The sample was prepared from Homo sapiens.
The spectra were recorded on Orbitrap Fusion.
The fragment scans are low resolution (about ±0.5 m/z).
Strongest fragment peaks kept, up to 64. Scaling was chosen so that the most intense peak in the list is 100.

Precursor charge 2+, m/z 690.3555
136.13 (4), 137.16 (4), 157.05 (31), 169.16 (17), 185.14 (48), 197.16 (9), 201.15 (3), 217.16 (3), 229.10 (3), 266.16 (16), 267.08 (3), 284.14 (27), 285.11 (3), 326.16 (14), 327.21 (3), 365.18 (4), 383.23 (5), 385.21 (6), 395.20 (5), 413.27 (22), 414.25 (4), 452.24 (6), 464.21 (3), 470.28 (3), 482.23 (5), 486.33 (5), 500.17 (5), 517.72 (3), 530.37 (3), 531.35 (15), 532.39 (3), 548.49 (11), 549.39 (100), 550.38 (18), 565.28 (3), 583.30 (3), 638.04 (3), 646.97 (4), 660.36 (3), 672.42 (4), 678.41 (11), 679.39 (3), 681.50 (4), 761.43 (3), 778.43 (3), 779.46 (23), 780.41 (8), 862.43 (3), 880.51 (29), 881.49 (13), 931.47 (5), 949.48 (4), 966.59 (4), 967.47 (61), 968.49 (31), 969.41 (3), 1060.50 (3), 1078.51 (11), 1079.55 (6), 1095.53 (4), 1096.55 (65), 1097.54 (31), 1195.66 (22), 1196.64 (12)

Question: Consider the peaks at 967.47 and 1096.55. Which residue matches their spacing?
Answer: The difference is 129.08, which corresponds to glutamate (E), residue mass 129.04.

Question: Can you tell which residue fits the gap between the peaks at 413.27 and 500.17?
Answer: Taking the difference yields 86.90, in agreement with serine (S), residue mass 87.03.

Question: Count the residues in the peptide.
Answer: Residues: 13.

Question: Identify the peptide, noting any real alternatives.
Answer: SPVESTTEPPAVR(+10), probability 99%

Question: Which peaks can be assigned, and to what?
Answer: 452.24 = y4, 549.39 = y5, 678.41 = y6, 779.46 = y7, 880.51 = y8, 967.47 = y9, 1096.55 = y10, 646.97 = y12(2+), 413.27 = b4, 500.17 = b5, 531.35 = y5-H2O, 660.36 = y6-H2O, 761.43 = y7-H2O, 862.43 = y8-H2O, 949.48 = y9-H2O, 266.16 = b3-H2O, 395.20 = b4-H2O, 482.23 = b5-H2O, 583.30 = b6-H2O, 1078.51 = b11-H2O, 157.05 = a2, 385.21 = a4, 185.14 = y1 or b2, 284.14 = b3 or y2, 1195.66 = y11 or b12, 681.50 = precursor-H2O(2+), 414.25 = b4 13C, 550.38 = y5 13C, 679.39 = y6 13C, 780.41 = y7 13C, 881.49 = y8 13C, 968.49 = y9 13C, 1097.54 = y10 13C

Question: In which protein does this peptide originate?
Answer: Protein transport protein Sec24C (SEC24C, P53992), residues 957 to 969.